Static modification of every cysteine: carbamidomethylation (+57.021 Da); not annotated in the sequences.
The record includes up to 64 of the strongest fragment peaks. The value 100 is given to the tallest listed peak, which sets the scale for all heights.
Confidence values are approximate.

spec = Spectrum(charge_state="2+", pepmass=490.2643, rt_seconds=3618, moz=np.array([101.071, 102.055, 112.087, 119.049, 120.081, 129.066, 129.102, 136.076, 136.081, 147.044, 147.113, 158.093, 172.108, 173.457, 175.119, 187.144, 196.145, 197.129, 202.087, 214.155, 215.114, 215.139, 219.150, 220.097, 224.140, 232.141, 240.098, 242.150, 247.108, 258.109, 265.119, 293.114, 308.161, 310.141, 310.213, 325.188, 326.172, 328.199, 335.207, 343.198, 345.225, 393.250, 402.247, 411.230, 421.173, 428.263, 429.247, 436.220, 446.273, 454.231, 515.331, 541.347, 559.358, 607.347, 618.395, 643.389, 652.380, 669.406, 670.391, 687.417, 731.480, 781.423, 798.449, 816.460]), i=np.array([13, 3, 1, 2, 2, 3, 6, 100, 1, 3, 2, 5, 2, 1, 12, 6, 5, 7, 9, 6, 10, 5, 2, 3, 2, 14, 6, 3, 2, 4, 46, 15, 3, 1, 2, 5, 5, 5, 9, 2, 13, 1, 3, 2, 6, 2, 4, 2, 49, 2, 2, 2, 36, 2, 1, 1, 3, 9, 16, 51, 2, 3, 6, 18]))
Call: YEQITLGR
Conf.: secure
Modifications: none; Elemental formula: C43H70N12O14; Matched intensity: 86%; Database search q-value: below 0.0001; Species: Fusobacterium nucleatum; Measured neutral mass: 978.514 Da; Order taken from the database: none
Interpreted peaks: 175.119 -> y1 | 232.141 -> y2 | 345.225 -> y3 | 446.273 -> y4 | 559.358 -> y5 | 687.417 -> y6 | 816.460 -> y7 | 293.114 -> b2 | 421.173 -> b3 | 158.093 -> y1-NH3 | 215.114 -> y2-NH3 | 328.199 -> y3-NH3 | 428.263 -> y4-H2O | 429.247 -> y4-NH3 | 541.347 -> y5-H2O | 669.406 -> y6-H2O | 670.391 -> y6-NH3 | 335.207 -> y6-H2O++ | 798.449 -> y7-H2O | 265.119 -> a2 | 187.144 -> internal IT-CO | 197.129 -> internal IT-H2O | 214.155 -> internal QI-CO | 215.139 -> internal IT | 240.098 -> internal EQ-H2O | 242.150 -> internal QI | 258.109 -> internal EQ | 325.188 -> internal QIT-H2O | 343.198 -> internal QIT | 101.071 -> Imm-Q | 102.055 -> Imm-E | 112.087 -> Imm-R-NH3 | 136.076 -> Imm-Y

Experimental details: Sample: Fusobacterium nucleatum subsp. nucleatum ATCC 23726. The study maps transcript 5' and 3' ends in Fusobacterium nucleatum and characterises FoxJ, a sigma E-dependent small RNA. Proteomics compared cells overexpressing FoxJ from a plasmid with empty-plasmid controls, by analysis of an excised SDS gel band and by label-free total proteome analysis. Sample conditions: strain: ATCC 23726; material: cells; genome: NZ_CP028109.1. The digesting enzyme was trypsin. MS/MS on Orbitrap Fusion, fragmentation by HCD.